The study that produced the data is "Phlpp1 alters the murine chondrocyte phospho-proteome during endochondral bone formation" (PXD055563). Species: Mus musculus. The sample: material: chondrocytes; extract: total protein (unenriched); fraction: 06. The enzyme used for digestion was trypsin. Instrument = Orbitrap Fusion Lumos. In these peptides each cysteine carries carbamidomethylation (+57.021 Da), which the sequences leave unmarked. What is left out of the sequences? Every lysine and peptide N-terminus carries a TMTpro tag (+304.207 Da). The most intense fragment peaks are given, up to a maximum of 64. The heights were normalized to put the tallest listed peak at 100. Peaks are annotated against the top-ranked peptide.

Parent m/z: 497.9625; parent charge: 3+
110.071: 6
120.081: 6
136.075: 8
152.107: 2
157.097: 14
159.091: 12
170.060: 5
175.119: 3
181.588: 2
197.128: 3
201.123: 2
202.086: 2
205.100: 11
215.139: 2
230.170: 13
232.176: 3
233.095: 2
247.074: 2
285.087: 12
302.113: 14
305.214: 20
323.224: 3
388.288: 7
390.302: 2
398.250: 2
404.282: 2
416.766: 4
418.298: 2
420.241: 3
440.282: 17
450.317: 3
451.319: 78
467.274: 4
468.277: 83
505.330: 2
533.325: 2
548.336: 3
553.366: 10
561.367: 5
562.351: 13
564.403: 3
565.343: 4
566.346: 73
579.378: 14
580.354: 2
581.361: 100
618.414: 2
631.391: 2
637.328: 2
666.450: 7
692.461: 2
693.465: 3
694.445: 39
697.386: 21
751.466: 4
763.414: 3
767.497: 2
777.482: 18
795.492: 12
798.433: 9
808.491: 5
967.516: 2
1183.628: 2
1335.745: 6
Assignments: y1 = 451.319, y2 = 566.346, y3 = 697.386, y4 = 798.433, b1 = 468.277, b2 = 581.361, b3 = 694.445, b4 = 795.492, y2-H2O = 548.336, b4-H2O = 777.482, a1 = 440.282, a2 = 553.366, a3 = 666.450, a4 = 767.497, internal-LT-H2O = 197.128, internal-TM-CO = 205.100, internal-LT = 215.139, internal-TM = 233.095, internal-MD = 247.074, Imm-Y = 136.075, cleaved tag = 305.214
Possible sequences:
#1 YLLTMDK: very high, 99%
Modified residues: only the fixed ones | Calculated mass: 1490.8664 Da | Matched intensity: 72% | Bonds covered: 6 of 6 | Source protein: SUMO-activating enzyme subunit 2 (Uba2, Q9Z1F9) | Residues: 265-271 | Neutral mass: 1490.866 Da | Residues the ladder does not order: none